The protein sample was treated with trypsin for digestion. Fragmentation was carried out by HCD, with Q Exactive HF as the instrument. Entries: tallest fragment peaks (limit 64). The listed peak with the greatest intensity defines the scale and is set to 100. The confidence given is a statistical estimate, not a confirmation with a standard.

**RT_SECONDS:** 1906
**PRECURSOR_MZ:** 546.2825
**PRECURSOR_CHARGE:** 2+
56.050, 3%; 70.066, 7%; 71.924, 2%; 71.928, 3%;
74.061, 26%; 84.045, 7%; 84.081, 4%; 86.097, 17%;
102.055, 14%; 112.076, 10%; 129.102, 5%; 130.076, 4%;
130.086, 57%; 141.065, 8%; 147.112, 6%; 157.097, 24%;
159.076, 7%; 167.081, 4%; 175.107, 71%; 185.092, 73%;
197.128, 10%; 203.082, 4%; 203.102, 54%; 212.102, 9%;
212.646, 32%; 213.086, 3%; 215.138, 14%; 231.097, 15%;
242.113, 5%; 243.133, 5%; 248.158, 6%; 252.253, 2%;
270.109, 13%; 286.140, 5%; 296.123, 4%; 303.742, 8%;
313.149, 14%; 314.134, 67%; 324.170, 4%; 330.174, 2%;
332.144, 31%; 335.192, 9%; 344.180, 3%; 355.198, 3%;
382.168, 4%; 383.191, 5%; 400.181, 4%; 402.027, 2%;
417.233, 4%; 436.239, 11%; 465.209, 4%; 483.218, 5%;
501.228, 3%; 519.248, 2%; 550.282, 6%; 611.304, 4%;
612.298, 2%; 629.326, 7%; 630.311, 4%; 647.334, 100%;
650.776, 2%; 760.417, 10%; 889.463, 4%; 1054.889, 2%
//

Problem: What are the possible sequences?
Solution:
1. TTEIPNTSTK (very strong)

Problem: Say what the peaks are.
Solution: y_6 = 647.334; b_2-H2O = 185.092; a_2 = 175.107; b_3-H2O = 314.134; y_1-NH3 = 130.086; b_2 = 203.102; b_3 = 332.144; a_1 = 74.061; immonium L/I = 86.097; int TE = 231.097; immonium E = 102.055; int EI-CO = 215.138; int PNT = 313.149; y_4 = 436.239; y_7 = 760.417; int PN = 212.102; y_3 = 335.192; immonium E-H2O = 84.045; immonium P = 70.066; y_6-H2O = 629.326; y_5 = 550.282; y_1 = 147.112; y_2 = 248.158; y_1-H2O = 129.102; int EI = 243.133; y_6-NH3 = 630.311; int PNTS = 400.181; y_8 = 889.463; y_6^2 = 324.170; immonium K-NH3 = 84.081; int TEI = 344.180; int TE-H2O = 213.086; int PNTST = 501.228

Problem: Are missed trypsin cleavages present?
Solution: None were missed.